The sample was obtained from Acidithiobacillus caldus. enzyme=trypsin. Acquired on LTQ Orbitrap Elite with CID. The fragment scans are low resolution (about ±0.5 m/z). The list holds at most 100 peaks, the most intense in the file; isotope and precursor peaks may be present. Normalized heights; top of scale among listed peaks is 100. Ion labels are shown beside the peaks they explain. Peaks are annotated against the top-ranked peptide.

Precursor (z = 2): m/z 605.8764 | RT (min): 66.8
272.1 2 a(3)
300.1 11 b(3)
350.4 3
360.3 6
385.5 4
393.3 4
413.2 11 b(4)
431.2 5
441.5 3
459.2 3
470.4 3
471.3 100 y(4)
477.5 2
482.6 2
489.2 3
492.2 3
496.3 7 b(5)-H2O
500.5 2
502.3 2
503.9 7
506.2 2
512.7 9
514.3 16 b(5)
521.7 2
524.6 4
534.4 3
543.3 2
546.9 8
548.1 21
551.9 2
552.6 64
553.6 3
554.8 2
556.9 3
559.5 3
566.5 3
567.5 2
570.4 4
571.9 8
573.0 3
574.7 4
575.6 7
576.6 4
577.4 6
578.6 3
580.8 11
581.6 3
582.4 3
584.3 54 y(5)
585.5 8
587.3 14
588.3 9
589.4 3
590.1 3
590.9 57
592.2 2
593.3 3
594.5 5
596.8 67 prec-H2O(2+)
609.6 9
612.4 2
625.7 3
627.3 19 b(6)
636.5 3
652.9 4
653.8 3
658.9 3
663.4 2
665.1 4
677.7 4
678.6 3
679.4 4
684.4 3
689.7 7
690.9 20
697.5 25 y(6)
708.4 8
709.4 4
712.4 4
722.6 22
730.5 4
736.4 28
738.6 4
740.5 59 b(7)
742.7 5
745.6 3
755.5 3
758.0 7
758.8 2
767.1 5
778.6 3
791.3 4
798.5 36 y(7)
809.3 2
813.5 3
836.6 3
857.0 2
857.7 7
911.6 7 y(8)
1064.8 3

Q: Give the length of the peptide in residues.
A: 11 amino acid residues.

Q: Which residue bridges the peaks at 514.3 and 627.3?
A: The residue matching the gap of 113.0 is leucine or isoleucine (L/I), residue mass 113.1.

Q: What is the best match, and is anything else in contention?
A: GELLTLLPNLK [near certain, 99%]

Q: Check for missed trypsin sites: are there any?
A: Missed sites: 0.